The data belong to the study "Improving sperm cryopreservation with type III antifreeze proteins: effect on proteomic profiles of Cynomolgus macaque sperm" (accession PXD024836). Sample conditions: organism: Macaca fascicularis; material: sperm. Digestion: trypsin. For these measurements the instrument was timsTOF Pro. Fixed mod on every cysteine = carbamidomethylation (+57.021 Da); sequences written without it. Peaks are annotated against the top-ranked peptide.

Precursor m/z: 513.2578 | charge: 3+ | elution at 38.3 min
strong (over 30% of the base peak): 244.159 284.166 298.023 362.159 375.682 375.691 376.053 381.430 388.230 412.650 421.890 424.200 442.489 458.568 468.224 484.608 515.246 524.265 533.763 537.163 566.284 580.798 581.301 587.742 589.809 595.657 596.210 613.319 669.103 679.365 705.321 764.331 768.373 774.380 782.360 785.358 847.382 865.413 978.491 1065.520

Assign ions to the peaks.
284.166 (y2); 613.319 (y5); 375.691 (y6²⁺); 865.413 (y7); 978.491 (y8); 1065.520 (y9); 589.809 (y10²⁺); 847.382 (y7-H2O); 424.200 (y7-H2O²⁺); 524.265 (y9-H2O²⁺); 580.798 (y10-H2O²⁺); 581.301 (y10-NH3²⁺)

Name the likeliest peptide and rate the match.
LDMLSIDHLTDHK (prob. 0.99)

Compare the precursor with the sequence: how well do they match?
theoretical_mz=513.2608; error=-5.9 ppm.

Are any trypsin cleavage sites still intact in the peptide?
It has none.

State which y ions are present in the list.
y2, y5, y6, y7, y8, y9 and y10.

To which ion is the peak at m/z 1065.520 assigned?
At m/z 1065.520: y9, corresponding to the last 9 residues (SIDHLTDHK), charge 1+.